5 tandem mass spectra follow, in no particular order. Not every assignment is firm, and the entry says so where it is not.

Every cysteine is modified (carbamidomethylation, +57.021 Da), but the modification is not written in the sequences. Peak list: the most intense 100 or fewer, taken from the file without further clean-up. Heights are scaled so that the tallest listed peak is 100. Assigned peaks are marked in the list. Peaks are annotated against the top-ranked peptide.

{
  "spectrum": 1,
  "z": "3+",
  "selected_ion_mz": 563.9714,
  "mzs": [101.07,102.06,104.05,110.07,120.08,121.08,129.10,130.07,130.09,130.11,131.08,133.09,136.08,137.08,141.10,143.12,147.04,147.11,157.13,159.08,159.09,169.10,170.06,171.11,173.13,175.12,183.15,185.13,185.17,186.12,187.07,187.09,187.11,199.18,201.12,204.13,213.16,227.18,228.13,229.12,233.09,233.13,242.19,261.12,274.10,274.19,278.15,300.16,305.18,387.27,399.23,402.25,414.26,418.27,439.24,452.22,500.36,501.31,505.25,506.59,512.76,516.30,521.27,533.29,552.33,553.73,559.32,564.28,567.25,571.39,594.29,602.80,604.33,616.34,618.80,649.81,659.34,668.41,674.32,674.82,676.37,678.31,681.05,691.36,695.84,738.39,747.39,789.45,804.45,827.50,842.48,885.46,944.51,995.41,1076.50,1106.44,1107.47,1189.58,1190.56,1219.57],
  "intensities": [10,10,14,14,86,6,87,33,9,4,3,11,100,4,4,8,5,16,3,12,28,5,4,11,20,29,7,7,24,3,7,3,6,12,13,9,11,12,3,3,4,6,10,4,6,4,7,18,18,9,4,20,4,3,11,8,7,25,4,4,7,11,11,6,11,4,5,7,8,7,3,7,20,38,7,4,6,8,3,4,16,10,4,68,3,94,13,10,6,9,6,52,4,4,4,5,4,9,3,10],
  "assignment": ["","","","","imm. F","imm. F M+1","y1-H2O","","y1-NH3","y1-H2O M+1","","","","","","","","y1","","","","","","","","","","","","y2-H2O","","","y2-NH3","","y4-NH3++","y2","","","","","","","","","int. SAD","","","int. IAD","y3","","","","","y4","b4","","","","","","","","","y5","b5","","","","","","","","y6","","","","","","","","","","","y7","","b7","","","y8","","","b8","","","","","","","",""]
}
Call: RPNAIADFISADITGK at M+1
P(correct): 99%
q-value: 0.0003

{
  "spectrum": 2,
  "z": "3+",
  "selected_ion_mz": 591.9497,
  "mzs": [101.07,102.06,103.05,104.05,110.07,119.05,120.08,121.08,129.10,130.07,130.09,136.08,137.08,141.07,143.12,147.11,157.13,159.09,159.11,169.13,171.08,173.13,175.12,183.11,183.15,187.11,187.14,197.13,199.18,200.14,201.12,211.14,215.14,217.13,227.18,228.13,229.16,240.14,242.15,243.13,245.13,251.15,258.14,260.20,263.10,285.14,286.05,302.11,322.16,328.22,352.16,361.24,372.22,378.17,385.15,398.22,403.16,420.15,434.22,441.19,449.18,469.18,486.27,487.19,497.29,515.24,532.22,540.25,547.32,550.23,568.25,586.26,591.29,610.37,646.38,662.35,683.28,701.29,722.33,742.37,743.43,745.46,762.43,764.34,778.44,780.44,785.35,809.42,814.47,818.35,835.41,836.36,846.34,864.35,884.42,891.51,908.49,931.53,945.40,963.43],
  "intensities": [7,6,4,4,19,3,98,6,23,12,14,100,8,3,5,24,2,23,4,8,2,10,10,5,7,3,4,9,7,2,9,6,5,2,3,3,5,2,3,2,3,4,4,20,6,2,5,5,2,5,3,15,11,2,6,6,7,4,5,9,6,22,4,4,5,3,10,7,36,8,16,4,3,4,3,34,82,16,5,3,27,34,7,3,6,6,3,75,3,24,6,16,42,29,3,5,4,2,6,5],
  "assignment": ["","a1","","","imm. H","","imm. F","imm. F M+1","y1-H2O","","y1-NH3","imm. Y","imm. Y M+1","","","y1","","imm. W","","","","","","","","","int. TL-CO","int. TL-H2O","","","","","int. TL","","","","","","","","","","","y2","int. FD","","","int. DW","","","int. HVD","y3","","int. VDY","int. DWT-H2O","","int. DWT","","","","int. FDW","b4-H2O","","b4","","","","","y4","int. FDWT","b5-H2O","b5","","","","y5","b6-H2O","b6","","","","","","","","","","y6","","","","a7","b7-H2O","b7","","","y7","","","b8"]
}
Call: EGYHVDYVFDWTLK at M+2
P(correct): 99%
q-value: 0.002

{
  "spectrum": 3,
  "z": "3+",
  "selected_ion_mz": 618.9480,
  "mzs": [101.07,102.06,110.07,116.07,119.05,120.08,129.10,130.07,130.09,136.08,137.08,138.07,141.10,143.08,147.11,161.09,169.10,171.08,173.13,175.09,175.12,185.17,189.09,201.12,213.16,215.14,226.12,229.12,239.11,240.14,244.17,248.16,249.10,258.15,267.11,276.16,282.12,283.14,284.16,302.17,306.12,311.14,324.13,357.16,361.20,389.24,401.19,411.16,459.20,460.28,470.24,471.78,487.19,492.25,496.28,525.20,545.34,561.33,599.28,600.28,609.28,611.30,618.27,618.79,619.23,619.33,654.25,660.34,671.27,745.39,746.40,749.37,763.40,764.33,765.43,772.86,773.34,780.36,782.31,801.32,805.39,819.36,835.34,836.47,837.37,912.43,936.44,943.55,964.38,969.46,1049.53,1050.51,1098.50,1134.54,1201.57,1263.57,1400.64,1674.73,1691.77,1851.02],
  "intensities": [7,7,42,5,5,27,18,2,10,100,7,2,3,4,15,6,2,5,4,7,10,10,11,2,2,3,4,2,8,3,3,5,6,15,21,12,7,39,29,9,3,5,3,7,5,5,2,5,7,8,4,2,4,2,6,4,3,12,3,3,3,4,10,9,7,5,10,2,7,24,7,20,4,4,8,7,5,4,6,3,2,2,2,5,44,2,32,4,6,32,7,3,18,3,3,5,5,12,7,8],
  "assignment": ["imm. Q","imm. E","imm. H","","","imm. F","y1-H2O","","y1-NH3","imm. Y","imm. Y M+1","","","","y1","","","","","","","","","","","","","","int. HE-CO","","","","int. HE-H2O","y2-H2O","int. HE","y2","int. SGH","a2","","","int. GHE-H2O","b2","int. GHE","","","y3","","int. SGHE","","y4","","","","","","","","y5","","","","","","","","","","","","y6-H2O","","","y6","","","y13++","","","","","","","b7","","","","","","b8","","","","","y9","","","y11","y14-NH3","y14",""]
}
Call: YFSGHENEQW(ox)TAIEK
P(correct): 90%
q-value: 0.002

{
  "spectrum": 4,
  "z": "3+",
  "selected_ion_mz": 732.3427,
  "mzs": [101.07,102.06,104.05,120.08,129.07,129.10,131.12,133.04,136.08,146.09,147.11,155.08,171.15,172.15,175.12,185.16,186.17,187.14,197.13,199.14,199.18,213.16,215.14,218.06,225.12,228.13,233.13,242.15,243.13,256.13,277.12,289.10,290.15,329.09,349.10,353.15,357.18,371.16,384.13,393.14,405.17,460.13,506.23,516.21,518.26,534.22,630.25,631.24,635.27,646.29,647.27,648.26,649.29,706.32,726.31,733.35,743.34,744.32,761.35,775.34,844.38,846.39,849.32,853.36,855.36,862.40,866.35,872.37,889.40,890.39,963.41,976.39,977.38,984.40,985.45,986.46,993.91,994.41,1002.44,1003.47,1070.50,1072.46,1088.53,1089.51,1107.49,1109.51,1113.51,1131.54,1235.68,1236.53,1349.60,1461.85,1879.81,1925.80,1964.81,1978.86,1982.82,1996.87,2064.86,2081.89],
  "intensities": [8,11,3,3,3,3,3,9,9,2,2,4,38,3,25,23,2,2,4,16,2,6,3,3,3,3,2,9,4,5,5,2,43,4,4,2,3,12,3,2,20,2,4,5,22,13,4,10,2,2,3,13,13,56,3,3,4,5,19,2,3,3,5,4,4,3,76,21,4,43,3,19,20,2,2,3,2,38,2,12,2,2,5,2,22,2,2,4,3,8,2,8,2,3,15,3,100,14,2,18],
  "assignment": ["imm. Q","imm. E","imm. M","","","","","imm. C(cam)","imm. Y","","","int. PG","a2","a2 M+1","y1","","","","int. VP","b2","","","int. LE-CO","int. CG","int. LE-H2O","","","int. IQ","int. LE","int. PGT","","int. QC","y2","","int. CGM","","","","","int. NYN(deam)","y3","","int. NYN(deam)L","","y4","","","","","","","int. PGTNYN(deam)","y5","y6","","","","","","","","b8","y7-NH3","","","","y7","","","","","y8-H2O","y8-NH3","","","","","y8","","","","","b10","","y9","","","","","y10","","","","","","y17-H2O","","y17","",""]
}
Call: VVPGTNYN(deam)LEIQCGMIDDR
P(correct): 55%
Not ruled out: VVPGTN(deam)YNLEIQCGMIDDR, probability 40%
The doubt is over which residue is modified.

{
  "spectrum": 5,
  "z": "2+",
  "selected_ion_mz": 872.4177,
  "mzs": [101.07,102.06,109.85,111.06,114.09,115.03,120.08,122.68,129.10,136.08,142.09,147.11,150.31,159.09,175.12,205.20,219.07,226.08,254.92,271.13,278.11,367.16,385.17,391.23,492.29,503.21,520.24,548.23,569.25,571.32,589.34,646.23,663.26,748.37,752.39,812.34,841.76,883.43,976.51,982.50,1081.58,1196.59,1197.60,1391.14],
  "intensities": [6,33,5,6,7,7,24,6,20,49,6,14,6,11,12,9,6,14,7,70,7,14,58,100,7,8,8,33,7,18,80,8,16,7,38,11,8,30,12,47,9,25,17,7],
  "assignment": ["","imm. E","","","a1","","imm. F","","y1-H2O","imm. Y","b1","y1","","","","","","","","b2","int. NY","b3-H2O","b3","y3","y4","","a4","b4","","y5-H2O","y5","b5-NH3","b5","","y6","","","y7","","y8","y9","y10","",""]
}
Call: (fo)-LENYDVVMYPTPFK
P(correct): 85%
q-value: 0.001

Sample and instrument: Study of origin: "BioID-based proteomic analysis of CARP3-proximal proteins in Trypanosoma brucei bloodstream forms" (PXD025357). Material from Trypanosoma brucei was analysed. The protease used was trypsin. Spectra from Q Exactive. Where isotope peaks gave a fragment's charge, it was converted to its singly charged m/z.